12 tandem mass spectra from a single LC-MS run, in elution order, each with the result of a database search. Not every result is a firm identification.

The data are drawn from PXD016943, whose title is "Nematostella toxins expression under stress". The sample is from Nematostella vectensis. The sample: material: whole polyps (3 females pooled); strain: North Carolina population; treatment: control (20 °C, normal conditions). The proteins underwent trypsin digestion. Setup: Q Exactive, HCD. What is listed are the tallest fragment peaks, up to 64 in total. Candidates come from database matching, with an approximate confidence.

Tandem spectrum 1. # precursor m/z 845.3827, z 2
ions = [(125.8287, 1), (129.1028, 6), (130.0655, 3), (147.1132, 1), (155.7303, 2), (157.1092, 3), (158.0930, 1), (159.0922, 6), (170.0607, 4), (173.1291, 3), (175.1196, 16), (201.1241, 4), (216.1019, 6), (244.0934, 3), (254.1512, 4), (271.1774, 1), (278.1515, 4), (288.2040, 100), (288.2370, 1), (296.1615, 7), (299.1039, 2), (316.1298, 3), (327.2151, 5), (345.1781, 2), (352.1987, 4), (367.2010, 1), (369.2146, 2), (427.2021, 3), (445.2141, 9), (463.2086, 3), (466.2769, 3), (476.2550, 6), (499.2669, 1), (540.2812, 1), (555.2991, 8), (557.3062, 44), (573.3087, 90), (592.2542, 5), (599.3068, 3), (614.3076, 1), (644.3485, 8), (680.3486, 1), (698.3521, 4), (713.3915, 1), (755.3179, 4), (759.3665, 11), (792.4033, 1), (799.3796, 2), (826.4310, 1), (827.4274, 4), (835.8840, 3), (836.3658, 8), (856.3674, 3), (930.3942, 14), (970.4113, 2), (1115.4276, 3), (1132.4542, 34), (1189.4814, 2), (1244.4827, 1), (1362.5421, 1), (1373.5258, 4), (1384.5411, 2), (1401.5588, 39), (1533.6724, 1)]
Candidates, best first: {"RGIPC(cam)AC(cam)DSDGPDIR with an M+1 precursor": "90%"}
Molecular formula: C66H109N23O25S2
Monoisotopic mass: 1687.7406 Da
Share of listed intensity explained: 54%
Order not fixed by the main ion series: R1-I3, P4-D8, S9-D10, P12-D13
Interpreted peaks:
* 157.11 = y1-18
* 158.09 = y1-17
* 175.12 = y1
* 271.18 = y2-17
* 288.20 = y2
* 327.22 = b3
* 540.28 = y5-17
* 557.31 = y5
* 759.37 = y7
* 836.37 = p-17^2
* 930.39 = b8
* 1115.43 = b10-17
* 1132.45 = b10
* 1189.48 = b11
* 1362.54 = y12
* 1384.54 = b13-17
* 1401.56 = b13

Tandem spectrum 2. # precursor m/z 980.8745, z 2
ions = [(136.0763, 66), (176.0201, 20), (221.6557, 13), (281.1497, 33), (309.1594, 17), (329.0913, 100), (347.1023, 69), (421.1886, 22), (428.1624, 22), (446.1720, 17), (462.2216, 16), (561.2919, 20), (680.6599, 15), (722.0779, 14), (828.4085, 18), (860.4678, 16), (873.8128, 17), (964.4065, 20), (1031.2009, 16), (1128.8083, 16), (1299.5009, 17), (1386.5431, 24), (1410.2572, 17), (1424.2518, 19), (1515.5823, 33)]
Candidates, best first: {"EGC(cam)VESC(cam)QTC(cam)HGSGMYV": "90%"}
Molecular formula: C76H117N23O30S4
Monoisotopic mass: 1959.7220 Da
Share of listed intensity explained: 58%
Termini: one end was not made by the enzyme
Order not fixed by the main ion series: E1-C3, C7-M15, Y16-V17
Interpreted peaks:
* 136.08 = imm. Y
* 281.15 = y2
* 329.09 = b3-18
* 347.10 = b3
* 428.16 = b4-18
* 446.17 = b4
* 1299.50 = y11
* 1386.54 = y12
* 1515.58 = y13

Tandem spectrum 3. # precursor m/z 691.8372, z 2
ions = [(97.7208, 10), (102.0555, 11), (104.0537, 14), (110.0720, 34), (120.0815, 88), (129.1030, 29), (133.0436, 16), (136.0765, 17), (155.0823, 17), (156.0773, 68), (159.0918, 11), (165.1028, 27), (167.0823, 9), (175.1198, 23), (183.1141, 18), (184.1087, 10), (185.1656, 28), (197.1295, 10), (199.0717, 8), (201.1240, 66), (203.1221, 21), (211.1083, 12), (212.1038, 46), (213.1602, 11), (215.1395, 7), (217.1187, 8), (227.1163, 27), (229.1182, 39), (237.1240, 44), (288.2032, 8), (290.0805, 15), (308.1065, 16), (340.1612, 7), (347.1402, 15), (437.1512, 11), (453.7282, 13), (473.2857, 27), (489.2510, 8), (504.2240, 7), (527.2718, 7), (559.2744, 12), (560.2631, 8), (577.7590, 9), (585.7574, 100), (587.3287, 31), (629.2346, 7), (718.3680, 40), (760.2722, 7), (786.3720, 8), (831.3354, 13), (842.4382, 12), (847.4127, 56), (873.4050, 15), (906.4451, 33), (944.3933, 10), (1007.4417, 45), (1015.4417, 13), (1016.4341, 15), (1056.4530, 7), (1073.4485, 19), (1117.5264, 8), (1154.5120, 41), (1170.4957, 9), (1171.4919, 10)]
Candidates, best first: {"LVPGGGAC(cam)EMALAH": "75%", "none of these": "25%"}
Interpreted peaks:
* 102.06 = imm. E
* 104.05 = imm. M
* 110.07 = imm. H
* 133.04 = imm. C(cam)
* 156.08 = y1
* 185.17 = a2
* 212.10 = int(PGG)
* 213.16 = b2
* 227.12 = y2
* 340.16 = int(PGGGA)
* 585.76 = y12^2
* 831.34 = y7
* 1016.43 = y10
* 1073.45 = y11
* 1170.50 = y12
* 1171.49 = y12 isotope

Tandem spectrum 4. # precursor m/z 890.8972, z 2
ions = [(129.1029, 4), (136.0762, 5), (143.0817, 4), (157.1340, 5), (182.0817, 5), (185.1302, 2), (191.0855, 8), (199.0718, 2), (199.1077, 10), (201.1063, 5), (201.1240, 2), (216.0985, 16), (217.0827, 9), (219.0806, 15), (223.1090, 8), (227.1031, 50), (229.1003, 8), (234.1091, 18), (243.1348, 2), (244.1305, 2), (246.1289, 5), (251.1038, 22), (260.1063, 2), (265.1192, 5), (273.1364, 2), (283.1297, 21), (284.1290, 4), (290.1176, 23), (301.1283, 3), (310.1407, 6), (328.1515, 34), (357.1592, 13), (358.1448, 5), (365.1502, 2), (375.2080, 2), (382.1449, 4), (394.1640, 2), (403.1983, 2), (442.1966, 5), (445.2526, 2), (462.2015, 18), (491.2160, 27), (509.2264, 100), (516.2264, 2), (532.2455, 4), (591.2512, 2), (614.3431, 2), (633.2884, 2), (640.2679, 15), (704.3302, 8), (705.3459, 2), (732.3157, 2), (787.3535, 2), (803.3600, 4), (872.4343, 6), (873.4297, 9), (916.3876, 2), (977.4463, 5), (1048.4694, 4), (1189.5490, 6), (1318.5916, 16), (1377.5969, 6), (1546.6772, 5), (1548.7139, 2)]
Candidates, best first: {"SMAIEEAAKEEEPMQS with an M+1 precursor": "99%"}
Molecular formula: C72H118N18O30S2
Monoisotopic mass: 1778.7703 Da
Share of listed intensity explained: 32%
Order not fixed by the main ion series: S1-M2, E6-A7, K9-E11, Q15-S16
Interpreted peaks:
* 191.09 = a2
* 216.10 = y2-18
* 217.08 = y2-17
* 219.08 = b2
* 234.11 = y2
* 290.12 = b3
* 357.16 = int(PMQ)
* 358.14 = int(EPM)
* 365.15 = y3
* 375.21 = a4
* 403.20 = b4
* 462.20 = y4
* 516.23 = y9-17^2
* 532.25 = b5
* 591.25 = y5
* 704.33 = a7
* 732.32 = b7
* 803.36 = b8
* 1048.47 = y9
* 1189.55 = b11
* 1318.59 = b12
* 1377.60 = y12
* 1546.68 = b14

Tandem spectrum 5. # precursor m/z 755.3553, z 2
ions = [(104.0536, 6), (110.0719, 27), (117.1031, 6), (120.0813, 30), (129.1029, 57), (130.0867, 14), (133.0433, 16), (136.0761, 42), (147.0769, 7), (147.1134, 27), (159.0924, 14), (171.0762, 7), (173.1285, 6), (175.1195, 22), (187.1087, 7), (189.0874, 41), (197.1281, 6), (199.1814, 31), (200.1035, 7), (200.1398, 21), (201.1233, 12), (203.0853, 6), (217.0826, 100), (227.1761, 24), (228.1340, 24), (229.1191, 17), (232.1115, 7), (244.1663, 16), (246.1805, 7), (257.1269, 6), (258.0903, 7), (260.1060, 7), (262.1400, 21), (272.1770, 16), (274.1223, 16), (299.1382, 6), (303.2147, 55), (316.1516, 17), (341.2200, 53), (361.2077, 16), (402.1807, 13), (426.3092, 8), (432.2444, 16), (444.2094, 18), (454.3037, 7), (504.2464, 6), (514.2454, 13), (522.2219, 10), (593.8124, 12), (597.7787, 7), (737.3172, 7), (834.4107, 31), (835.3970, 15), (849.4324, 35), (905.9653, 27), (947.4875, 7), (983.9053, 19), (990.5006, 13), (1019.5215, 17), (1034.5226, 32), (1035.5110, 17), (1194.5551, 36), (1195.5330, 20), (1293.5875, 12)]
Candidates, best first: {"SEVC(cam)SIC(cam)ELAVDK": "99%"}
Molecular formula: C61H104N16O24S2
Monoisotopic mass: 1508.6851 Da
Share of listed intensity explained: 36%
Termini: one end was not made by the enzyme
Order not fixed by the main ion series: S1-E2, C7-L9
Interpreted peaks:
* 129.10 = y1-18
* 130.09 = y1-17
* 133.04 = imm. C(cam)
* 147.11 = y1
* 189.09 = a2
* 217.08 = b2
* 262.14 = y2
* 316.15 = b3
* 361.21 = y3
* 432.24 = y4
* 597.78 = y10^2
* 834.41 = y7
* 947.49 = y8
* 1034.52 = y9
* 1194.56 = y10

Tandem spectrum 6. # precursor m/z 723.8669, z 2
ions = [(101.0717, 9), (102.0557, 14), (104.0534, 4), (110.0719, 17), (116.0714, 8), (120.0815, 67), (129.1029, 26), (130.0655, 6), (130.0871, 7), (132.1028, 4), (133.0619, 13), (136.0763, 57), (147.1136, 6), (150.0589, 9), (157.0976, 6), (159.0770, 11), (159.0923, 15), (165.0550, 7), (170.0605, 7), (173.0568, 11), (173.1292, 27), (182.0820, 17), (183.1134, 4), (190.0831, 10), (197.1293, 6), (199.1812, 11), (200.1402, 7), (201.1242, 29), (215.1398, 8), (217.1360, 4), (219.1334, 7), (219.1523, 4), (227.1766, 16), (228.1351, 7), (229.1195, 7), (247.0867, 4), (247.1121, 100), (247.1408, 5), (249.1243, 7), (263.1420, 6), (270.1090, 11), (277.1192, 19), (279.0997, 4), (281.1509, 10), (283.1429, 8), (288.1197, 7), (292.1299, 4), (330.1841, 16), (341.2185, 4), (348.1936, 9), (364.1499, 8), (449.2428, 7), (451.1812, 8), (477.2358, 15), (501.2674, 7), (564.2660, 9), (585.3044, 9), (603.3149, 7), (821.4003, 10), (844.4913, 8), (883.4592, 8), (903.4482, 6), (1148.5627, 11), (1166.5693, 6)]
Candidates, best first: {"ASEYIKEPFTVY": "99%"}
Molecular formula: C69H99N13O21
Monoisotopic mass: 1445.7078 Da
Share of listed intensity explained: 35%
Termini: one end was not made by the enzyme
Order not fixed by the main ion series: A1-S2, K6-E7, P8-T10
Interpreted peaks:
* 102.06 = imm. E
* 120.08 = imm. F
* 136.08 = imm. Y
* 159.08 = b2
* 182.08 = y1
* 263.14 = y2-18
* 270.11 = b3-18
* 281.15 = y2
* 288.12 = b3
* 330.18 = int(FTV-18)
* 348.19 = int(FTV)
* 451.18 = b4
* 564.27 = b5
* 821.40 = b7
* 883.46 = y7
* 1148.56 = b10-18
* 1166.57 = b10

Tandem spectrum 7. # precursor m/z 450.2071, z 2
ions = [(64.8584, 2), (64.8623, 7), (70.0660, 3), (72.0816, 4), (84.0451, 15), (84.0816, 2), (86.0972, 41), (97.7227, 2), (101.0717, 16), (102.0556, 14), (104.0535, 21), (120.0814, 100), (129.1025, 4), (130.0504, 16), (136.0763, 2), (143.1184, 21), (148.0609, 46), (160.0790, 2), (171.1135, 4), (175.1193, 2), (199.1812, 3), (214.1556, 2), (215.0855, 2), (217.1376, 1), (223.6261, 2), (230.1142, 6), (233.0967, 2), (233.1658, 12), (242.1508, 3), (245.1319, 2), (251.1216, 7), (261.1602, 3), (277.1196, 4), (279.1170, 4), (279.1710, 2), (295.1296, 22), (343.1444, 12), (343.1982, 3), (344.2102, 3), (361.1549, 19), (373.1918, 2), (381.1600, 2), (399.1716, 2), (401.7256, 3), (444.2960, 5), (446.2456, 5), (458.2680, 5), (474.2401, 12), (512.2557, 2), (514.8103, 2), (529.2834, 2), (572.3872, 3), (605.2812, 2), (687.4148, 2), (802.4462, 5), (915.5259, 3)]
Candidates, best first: {"MTQIMFE": "95%"}
Molecular formula: C39H62N8O12S2
Monoisotopic mass: 898.3929 Da
Share of listed intensity explained: 76%
Termini: one end was not made by the enzyme
Order not fixed by the main ion series: M1-T2
Interpreted peaks:
* 84.05 = imm. E-18
* 86.10 = imm. L/I
* 101.07 = imm. Q
* 102.06 = imm. E
* 104.05 = imm. M
* 120.08 = imm. F
* 130.05 = y1-18
* 148.06 = y1
* 214.16 = int(QI-28)
* 215.09 = b2-18
* 217.14 = int(IM-28)
* 230.11 = int(TQ)
* 233.10 = b2
* 242.15 = int(QI)
* 245.13 = int(IM)
* 251.12 = int(MF-28)
* 277.12 = y2-18
* 279.12 = int(MF)
* 295.13 = y2
* 343.14 = b3-18
* 343.20 = int(TQI)
* 361.15 = b3
* 373.19 = int(QIM)
* 446.25 = a4
* 474.24 = b4
* 605.28 = b5

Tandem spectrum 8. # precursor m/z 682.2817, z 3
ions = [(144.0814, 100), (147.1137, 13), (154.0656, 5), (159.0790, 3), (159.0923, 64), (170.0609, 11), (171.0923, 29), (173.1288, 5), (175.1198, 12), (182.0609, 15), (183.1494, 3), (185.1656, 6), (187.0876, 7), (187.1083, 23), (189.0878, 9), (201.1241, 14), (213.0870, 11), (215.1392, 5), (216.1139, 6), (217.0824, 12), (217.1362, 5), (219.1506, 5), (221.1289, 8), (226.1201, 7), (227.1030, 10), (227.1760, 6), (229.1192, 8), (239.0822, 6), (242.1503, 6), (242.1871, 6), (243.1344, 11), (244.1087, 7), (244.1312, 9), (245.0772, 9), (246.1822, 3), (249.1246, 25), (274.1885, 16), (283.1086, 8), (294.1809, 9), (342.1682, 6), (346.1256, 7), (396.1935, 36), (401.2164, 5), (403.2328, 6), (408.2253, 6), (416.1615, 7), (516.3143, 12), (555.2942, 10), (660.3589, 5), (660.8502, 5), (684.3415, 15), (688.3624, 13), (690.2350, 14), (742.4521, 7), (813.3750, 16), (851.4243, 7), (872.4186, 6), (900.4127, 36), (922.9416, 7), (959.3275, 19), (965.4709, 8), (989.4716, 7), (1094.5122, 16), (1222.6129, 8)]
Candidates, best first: {"DYHC(cam)GGPDGWSEEFNFK": "99%"}
Molecular formula: C91H117N23O30S
Monoisotopic mass: 2043.8057 Da
Share of listed intensity explained: 27%
Termini: one end was not made by the enzyme
Order not fixed by the main ion series: D1-H3, C4-G6, P7-G9
Interpreted peaks:
* 147.11 = y1
* 159.09 = imm. W
* 294.18 = y2
* 346.13 = int(SEE)
* 408.23 = y3
* 416.16 = b3
* 555.29 = y4
* 684.34 = y5
* 690.24 = b6
* 813.38 = y6
* 900.41 = y7
* 959.33 = b9

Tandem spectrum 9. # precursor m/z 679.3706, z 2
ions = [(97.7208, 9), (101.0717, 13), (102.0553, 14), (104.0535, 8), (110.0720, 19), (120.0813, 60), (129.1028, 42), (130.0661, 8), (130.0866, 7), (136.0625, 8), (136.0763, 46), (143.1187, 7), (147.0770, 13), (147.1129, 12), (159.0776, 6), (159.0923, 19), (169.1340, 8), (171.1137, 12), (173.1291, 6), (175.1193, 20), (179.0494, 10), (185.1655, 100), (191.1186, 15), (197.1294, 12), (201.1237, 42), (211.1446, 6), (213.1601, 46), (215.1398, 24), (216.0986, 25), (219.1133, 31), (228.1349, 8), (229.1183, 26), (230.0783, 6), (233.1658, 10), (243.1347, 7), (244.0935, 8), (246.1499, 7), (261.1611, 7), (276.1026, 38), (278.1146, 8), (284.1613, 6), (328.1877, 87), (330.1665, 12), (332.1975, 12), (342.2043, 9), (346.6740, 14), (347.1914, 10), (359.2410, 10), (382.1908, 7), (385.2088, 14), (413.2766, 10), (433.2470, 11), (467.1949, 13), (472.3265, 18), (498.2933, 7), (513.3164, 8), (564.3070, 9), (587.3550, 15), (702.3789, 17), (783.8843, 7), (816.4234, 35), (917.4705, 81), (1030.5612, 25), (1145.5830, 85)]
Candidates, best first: {"VLDITNDDILAR": "90%"}
Molecular formula: C58H100N16O21
Monoisotopic mass: 1356.7249 Da
Share of listed intensity explained: 54%
Termini: one end was not made by the enzyme
Order not fixed by the main ion series: V1-L2, L10-A11
Interpreted peaks:
* 175.12 = y1
* 185.17 = a2
* 197.13 = int(IT-18)
* 201.12 = int(LD-28)
* 213.16 = b2
* 215.14 = int(IT)
* 216.10 = int(TN)
* 229.12 = int(LD)
* 230.08 = int(ND)
* 328.19 = b3
* 330.17 = int(DIT)
* 342.20 = int(LDI)
* 359.24 = y3
* 472.33 = y4
* 587.36 = y5
* 702.38 = y6
* 816.42 = y7
* 917.47 = y8
* 1030.56 = y9
* 1145.58 = y10

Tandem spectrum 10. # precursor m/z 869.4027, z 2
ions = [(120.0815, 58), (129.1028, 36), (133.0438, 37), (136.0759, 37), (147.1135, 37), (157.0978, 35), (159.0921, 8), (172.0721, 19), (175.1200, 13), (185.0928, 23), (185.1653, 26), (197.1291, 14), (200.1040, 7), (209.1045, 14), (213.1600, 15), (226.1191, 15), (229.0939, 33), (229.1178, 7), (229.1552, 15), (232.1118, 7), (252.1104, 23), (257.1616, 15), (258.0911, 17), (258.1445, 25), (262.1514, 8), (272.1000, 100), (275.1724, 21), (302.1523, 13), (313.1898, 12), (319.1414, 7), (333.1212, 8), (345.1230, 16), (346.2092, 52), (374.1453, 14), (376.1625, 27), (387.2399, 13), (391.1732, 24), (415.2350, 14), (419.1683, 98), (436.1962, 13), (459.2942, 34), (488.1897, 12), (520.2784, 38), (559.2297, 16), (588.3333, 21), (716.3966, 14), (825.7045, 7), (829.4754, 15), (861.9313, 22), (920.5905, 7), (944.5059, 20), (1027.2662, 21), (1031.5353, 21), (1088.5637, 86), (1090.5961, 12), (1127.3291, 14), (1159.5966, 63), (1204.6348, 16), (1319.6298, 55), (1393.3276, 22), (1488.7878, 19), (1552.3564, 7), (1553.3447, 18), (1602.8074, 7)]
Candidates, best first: {"(carb)-GGNFC(cam)AGSDLQELAQK": "85%", "none of these": "15%"}
Molecular formula: C71H112N22O27S
Monoisotopic mass: 1736.7788 Da
Share of listed intensity explained: 57%
Order not fixed by the main ion series: G1-N3
Interpreted peaks:
* 120.08 = imm. F
* 129.10 = y1-18
* 133.04 = imm. C(cam)
* 147.11 = y1
* 172.07 = int(GN)
* 200.10 = int(AQ)
* 229.12 = int(DL)
* 257.16 = y2-18
* 258.14 = y2-17
* 272.10 = b3
* 275.17 = y2
* 313.19 = int(LAQ)
* 319.14 = int(GNF)
* 346.21 = y3
* 391.17 = a4
* 419.17 = b4
* 459.29 = y4
* 588.33 = y5
* 716.40 = y6
* 829.48 = y7
* 944.51 = y8
* 1031.54 = y9
* 1088.56 = y10
* 1159.60 = y11
* 1319.63 = y12

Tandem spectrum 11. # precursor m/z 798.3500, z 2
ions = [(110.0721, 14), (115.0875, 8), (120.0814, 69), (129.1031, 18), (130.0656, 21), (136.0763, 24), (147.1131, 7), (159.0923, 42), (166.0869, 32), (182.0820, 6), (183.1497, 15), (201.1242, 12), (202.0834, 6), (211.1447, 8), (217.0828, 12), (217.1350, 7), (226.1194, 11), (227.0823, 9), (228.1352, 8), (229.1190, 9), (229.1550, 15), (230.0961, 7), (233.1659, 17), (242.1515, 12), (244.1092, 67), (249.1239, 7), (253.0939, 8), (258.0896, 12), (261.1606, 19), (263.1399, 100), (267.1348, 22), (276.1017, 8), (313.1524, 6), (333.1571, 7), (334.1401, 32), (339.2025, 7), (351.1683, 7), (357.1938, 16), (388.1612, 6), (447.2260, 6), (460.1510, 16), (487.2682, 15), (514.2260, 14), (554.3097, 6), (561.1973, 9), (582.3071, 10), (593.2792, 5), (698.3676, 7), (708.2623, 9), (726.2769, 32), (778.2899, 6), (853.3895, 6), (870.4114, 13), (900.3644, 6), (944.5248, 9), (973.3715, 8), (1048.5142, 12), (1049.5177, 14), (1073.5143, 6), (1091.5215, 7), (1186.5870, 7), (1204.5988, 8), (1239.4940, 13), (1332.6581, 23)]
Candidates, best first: {"WGLPGASSNPC(cam)SDTF": "90%"}
Molecular formula: C69H98N18O24S
Monoisotopic mass: 1594.6722 Da
Share of listed intensity explained: 42%
Termini: one end was not made by the enzyme
Order not fixed by the main ion series: W1-G2, P4-A6, S7-N9, P10-D13
Interpreted peaks:
* 120.08 = imm. F
* 159.09 = imm. W
* 166.09 = y1
* 226.12 = int(PGA)
* 244.11 = b2
* 249.12 = y2-18
* 267.13 = y2
* 313.15 = int(PGAS)
* 339.20 = int(LPGA)
* 357.19 = b3
* 460.15 = int(PC(cam)SD)
* 514.23 = int(PGASSN)
* 554.31 = a6
* 561.20 = int(PC(cam)SDT)
* 582.31 = b6
* 708.26 = y6-18
* 726.28 = y6
* 853.39 = b9-17
* 870.41 = b9
* 1239.49 = y12

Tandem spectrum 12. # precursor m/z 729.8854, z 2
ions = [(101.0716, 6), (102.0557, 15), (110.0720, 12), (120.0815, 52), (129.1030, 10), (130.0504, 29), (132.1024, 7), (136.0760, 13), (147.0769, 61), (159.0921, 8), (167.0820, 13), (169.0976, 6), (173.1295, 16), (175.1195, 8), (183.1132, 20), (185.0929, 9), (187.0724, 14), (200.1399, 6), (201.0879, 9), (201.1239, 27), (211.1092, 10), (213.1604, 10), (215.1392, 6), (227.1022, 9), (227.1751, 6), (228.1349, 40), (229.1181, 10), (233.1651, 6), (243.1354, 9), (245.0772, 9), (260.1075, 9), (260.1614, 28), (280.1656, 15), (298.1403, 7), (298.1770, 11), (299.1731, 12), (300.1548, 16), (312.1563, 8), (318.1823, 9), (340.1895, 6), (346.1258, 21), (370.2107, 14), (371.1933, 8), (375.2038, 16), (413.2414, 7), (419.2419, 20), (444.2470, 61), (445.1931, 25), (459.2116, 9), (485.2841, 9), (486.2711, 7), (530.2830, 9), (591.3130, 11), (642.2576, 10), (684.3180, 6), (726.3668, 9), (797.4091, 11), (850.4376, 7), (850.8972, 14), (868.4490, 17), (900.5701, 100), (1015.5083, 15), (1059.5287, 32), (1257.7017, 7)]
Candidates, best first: {"APEIGSEIAFPSLQ": "99%"}
Molecular formula: C66H103N15O22
Monoisotopic mass: 1457.7402 Da
Share of listed intensity explained: 38%
Termini: one end was not made by the enzyme
Order not fixed by the main ion series: A1-P2, I4-E7, P11-S12
Interpreted peaks:
* 101.07 = imm. Q
* 102.06 = imm. E
* 120.08 = imm. F
* 130.05 = y1-17
* 147.08 = y1
* 169.10 = b2
* 243.14 = y2-17
* 260.16 = y2
* 280.17 = int(PSL-18)
* 298.14 = b3
* 298.18 = int(PSL)
* 300.15 = int(EIG)
* 340.19 = int(PEI)
* 444.25 = y4
* 591.31 = y5
* 684.32 = b7
* 797.41 = b8
* 850.44 = b9-18
* 868.45 = b9
* 1015.51 = b10